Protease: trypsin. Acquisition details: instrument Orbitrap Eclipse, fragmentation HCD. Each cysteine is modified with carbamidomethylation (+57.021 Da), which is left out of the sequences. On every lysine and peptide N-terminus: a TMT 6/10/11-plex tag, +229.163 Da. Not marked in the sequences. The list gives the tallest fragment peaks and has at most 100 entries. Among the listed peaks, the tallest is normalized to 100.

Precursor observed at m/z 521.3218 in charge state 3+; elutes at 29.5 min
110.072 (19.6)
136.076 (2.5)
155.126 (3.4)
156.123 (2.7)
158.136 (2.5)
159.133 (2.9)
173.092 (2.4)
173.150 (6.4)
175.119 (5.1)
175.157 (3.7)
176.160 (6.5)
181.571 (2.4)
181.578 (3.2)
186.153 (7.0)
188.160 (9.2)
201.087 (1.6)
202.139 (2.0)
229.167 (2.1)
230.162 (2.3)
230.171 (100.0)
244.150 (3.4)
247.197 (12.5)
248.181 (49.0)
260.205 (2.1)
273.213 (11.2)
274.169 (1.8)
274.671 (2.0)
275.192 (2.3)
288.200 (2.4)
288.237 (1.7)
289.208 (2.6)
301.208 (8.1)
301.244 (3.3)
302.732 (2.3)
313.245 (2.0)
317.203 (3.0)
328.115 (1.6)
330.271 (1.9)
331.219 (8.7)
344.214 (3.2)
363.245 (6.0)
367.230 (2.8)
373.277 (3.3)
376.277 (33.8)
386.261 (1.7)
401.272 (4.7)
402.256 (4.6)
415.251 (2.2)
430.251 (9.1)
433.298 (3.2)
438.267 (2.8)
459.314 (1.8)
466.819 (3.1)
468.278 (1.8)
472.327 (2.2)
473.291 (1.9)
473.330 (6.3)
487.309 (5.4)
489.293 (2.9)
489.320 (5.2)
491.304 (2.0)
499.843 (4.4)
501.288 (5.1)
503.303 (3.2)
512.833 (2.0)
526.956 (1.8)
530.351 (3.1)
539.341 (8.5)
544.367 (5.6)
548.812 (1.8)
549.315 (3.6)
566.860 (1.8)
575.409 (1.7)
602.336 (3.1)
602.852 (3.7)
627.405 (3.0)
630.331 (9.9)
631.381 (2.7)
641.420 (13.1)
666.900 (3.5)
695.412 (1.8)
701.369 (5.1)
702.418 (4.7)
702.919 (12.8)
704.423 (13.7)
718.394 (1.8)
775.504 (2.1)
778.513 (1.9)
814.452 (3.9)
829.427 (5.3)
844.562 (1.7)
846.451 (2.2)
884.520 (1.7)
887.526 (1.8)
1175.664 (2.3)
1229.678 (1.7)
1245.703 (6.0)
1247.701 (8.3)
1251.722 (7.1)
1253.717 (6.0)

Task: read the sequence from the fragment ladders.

For precursor m/z 521.3218 and charge 3+: neutral mass 1560.944 Da.

With a proton (1.007) as the starting point, the b ladder from the N-terminus reads:
b1 301.208: +300.201 = A with the terminal +229.16
b2 430.251: +129.043 = E
b3 501.288: +71.037 = A
b4 630.331: +129.043 = E
b5 701.369: +71.038 = A
b6 829.427: +128.058 = Q
MH+ minus water minus the last b ion: 714.51 = tentatively K(+229.16) + K(+229.16)

Partial sequence: AEAEAQ<714.51>.

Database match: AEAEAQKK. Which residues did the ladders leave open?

714.51: K[TMT6plex]K[TMT6plex], 714.516 by calculation
The whole peptide comes to 1560.944 Da, against 1560.944 measured.

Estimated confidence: 99%
Peak annotations:
* 230.17 = intact tag
* 273.21 = a1
* 301.21 = b1
* 376.28 = y1
* 402.26 = a2
* 430.25 = b2
* 466.82 = y4^2
* 473.29 = a3
* 501.29 = b3
* 566.86 = y6^2
* 602.34 = a4
* 630.33 = b4
* 631.38 = y7^2
* 701.37 = b5
* 829.43 = b6
* 844.56 = y3-NH3